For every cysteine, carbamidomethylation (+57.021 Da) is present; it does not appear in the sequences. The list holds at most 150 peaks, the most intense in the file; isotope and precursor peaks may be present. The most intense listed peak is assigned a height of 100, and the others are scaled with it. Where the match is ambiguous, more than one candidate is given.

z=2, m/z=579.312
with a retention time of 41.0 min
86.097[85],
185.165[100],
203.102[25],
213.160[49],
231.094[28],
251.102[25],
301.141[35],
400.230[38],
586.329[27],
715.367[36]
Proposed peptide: LVTEESVPGAR, 90%
PTMs: none
Calculated mass: 1156.6088 Da
Backbone bonds with an ion: 4 of 10
Measured neutral mass: 1156.609 Da
Order taken from the database: L1-V2, T3-E4, S6-V7, P8-R11
Peak annotations: 400.23 = y4; 586.33 = y6; 715.37 = y7; 213.16 = b2; 185.17 = a2; 86.10 = imm(L/I)

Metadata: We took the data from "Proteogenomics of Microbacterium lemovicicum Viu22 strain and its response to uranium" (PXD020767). The sample material stems from Microbacterium sp. LEw-1055. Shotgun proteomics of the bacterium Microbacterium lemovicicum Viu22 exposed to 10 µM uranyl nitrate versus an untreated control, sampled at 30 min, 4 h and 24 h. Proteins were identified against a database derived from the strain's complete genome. Conditions of this sample: strain: Viu22. Digestion was done with trypsin. Instrument = Q Exactive HF.